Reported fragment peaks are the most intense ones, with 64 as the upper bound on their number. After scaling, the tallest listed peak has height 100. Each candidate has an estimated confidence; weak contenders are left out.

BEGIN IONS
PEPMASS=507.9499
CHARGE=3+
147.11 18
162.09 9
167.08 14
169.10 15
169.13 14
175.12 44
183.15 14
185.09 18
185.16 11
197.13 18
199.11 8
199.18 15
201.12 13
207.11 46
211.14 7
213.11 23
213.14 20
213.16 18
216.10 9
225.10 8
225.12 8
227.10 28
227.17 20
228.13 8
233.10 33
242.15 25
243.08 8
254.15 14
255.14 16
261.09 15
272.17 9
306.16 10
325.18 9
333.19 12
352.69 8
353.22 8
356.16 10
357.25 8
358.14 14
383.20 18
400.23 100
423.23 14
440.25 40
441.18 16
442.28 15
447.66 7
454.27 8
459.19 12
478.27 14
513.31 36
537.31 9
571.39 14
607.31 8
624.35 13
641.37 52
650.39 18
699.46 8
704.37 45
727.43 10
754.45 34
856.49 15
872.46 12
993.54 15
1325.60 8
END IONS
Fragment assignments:
147.11  y1
162.09  b3-H2O^2
227.10  b2-NH3
352.69  y6^2
423.23  b4-NH3
440.25  b4
478.27  y4
537.31  b5
607.31  y5
650.39  b6
704.37  y6
872.46  y8
Match: DKPVPLPAPEMTVK [99%]
Mods: none | Monoisotopic mass: 1520.8273 Da | Precursor error: +0.4 ppm | Matched intensity: 20% | Bonds covered: 7 of 13 | From protein: Bromodomain-containing protein 8 (BRD8, Q9H0E9)

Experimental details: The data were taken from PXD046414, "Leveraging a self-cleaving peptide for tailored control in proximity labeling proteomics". Organism of origin: Homo sapiens. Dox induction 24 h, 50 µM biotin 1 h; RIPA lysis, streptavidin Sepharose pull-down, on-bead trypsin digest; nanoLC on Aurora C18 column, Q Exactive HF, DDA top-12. Sample conditions: material: cells; extract: streptavidin pull-down of biotinylated proteins. Digestion enzyme: trypsin. The measurements were made on Q Exactive HF. Fragment peaks have been charge-reduced to 1+ wherever their charge could be determined.